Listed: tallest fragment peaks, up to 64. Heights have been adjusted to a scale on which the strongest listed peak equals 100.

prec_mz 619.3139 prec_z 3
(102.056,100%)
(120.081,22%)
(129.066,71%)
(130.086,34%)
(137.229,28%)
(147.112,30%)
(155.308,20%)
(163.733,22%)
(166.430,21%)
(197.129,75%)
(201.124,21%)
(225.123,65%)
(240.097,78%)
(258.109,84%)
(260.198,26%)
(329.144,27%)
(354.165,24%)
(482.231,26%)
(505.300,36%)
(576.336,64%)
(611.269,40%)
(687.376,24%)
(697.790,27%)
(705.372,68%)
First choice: (-17.03)-QLEQEALEQVEAASSLK
Confidence in the match: 99%
Elemental formula: C79H130N20O31 | Precursor mass error: -0.7 ppm | Share of listed intensity explained: 80% | Cleavages seen: 9 of 16 | Source protein: Phenylalanine--tRNA ligase alpha subunit (pheS, P17921)
Annotation: 102.056 is E immonium, 258.109 is internal EQ, 240.097 is internal EQ-18, 197.129 is a2, 705.372 is y7, 225.123 is b2, 576.336 is y6, 611.269 is b5, 505.300 is y5, 130.086 is y1-17, 147.112 is y1, 329.144 is internal QEA, 482.231 is b4, 260.198 is y2, 687.376 is y7-18, 354.165 is b3, 201.124 is internal SL

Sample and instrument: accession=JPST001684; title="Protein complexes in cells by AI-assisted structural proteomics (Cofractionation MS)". Taxon: Bacillus subtilis subsp. subtilis str. 168. Recorded for this sample: strain: 168. Cleavage enzyme: trypsin. Note that the instrument was Q Exactive.